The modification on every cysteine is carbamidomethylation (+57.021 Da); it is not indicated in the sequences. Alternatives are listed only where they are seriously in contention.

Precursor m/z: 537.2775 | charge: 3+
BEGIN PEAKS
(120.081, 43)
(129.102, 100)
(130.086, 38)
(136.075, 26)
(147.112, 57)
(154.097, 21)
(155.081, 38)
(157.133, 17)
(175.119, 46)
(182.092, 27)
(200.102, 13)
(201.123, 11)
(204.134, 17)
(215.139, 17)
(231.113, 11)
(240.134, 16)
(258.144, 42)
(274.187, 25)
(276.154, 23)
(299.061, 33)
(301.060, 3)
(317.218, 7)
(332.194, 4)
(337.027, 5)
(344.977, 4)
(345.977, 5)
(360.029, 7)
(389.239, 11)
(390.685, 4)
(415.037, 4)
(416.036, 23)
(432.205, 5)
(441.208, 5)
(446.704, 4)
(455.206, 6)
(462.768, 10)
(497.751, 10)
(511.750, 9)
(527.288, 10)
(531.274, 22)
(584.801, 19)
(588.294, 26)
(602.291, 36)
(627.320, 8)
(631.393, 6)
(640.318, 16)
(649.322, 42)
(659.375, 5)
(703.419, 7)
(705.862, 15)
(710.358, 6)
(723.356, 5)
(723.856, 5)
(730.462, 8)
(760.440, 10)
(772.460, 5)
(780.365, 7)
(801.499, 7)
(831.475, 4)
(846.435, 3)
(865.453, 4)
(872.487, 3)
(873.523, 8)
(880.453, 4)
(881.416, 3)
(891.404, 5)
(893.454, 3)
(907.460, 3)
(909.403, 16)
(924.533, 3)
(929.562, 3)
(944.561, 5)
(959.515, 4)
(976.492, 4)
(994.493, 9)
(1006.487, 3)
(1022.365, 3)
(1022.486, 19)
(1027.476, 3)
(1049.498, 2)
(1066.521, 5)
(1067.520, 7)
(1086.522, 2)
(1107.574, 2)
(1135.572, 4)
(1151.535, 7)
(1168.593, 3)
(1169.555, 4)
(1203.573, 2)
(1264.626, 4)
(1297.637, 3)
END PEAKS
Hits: {"QAIEDELREHIEK": "99%"}
Mods: none | Monoisotopic mass: 1608.8107 Da | Bonds covered: 8 of 12 | Order taken from the database: Q1-A2, L7-H10
Labelled peaks:
y1-H2O: 129.102
y1-NH3: 130.086
y1: 147.112
b2-H2O: 182.092
b2: 200.102
y2-H2O: 258.144
y2: 276.154
y3: 389.239
y7²⁺: 462.768
y8²⁺: 527.288
p-H2O³⁺: 531.274
y9²⁺: 584.801
b10-H2O²⁺: 602.291
y10-H2O²⁺: 640.318
y10²⁺: 649.322
y11²⁺: 705.862
b12-H2O²⁺: 723.356
b12-H2O²⁺ isotope: 723.856
y7: 924.533
b9-H2O: 1066.521
b9-H2O isotope: 1067.520
y9: 1168.593
b10-H2O: 1203.573
y10: 1297.637

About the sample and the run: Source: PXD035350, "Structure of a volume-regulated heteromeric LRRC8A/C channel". The study's record names Homo sapiens and Mus musculus. Proteolysis was carried out with trypsin. Analysis was carried out on Orbitrap Exploris 480.